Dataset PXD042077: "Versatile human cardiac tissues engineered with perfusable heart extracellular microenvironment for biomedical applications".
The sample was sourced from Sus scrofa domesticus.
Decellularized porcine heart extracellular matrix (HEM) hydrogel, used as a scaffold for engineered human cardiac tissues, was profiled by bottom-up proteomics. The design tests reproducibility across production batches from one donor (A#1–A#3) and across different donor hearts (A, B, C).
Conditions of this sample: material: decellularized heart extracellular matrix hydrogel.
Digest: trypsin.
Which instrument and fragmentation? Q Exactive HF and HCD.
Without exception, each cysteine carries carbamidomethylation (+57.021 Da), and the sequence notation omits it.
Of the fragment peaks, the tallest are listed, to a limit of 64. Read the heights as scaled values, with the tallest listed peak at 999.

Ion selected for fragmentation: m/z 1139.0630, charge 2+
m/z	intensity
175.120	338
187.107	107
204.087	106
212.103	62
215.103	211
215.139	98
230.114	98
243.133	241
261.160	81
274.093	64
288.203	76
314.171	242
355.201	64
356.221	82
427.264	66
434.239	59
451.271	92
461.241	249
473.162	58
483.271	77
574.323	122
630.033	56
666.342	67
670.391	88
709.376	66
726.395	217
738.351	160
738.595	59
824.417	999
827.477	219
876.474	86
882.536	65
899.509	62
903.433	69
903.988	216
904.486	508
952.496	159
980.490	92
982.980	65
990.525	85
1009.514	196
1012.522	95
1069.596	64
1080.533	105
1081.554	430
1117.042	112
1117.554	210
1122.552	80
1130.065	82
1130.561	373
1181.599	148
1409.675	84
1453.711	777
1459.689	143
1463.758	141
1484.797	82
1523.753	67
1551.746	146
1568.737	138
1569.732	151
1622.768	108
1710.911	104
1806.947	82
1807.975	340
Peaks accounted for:
| m/z | ion |
|---|---|
| 175.120 | y1 +R |
| 288.203 | y2 +I |
| 451.271 | y3 +Y |
| 726.395 | y5 +FQ |
| 952.496 | y7 +PE |
| 1009.514 | y8 +G |
| 1181.599 | y10 +TA |
| 1453.711 | y13 +GSQ |
| 1081.554 | y19²⁺ |
| 215.103 | b2 +DV |
| 314.171 | b3 +V |
| 461.241 | b4 +F |
| 574.323 | b5 +L |
| 824.417 | b7 +ID(na) |
| 1551.746 | b15 |
| 434.239 | y3-NH3 |
| 709.376 | y5-NH3 |
| 187.107 | a2 |
| 1130.065 | prec-H2O²⁺ |
| 1130.561 | prec-NH3²⁺ |
| 212.103 | int. QT-H2O |
| 230.114 | int. QT |
| 261.160 | int. FL |
Possible sequences:
- DVVFLIDGSQTAGPEFQYIR with a sodium ion in place of a proton (+21.982 Da) (unlocalised) | probable, 90%
Observed mass: 2276.111 Da